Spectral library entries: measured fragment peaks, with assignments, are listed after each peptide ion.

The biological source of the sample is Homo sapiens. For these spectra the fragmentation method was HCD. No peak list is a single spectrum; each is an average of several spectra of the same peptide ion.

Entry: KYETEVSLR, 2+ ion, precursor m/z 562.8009
[101.1072]=4.0 [a(1)]
[110.0715]=14.6
[111.0552]=3.4
[129.1025]=76.0
[133.0432]=8.8
[136.0759]=9.0 [imm(Y)]
[139.0503]=4.6
[158.0925]=4.0 [y(1)-NH3]
[175.1192]=26.5 [y(1)]
[178.0644]=3.2
[201.1235]=3.1 [SL internal]
[205.0968]=2.8
[213.1233]=3.4
[239.1139]=5.0
[247.1443]=10.9
[265.1187]=3.3 [YE-CO internal]
[267.1090]=7.0
[271.1766]=2.9 [y(2)-NH3]
[274.1552]=5.2 [b(2)-H2O]
[274.1877]=5.1
[275.1399]=7.1 [b(2)-NH3]
[288.2029]=7.5 [y(2)]
[292.1660]=10.4 [b(2)]
[293.1138]=5.4 [YE internal]
[316.1291]=1.9
[344.1392]=3.5
[375.2359]=9.5 [y(3)]
[403.1983]=6.5 [b(3)-H2O]
[421.2090]=5.3 [b(3)]
[421.2569]=5.1
[440.2108]=15.6
[474.3040]=12.3 [y(4)]
[475.0024]=3.5
[492.2470]=4.7
[499.2305]=3.1
[503.2942]=1.9
[508.2890]=9.4
[520.2425]=6.5
[534.3047]=4.9
[545.2819]=5.4
[546.2252]=3.6
[551.6019]=3.3
[553.7979]=7.9 [precursor-H2O²⁺]
[554.2901]=30.3 [precursor-NH3²⁺]
[554.7363]=2.5
[576.3101]=6.3
[600.2946]=4.0
[603.3497]=12.9 [y(5)]
[605.3050]=3.5
[620.2824]=3.7
[622.3335]=15.2
[704.3949]=46.2 [y(6)]
[731.4069]=4.5
[782.3634]=9.8
[815.4288]=8.5 [y(7)-H2O]
[833.4377]=90.0 [y(7)]
[859.4653]=8.6
[879.4155]=13.3
[936.4371]=1.9
[948.4406]=4.4
[978.4917]=3.4 [y(8)-H2O]
[988.5040]=6.2
[996.5010]=100.0 [y(8)]
[1006.4834]=5.9
Assignment confidence: very strong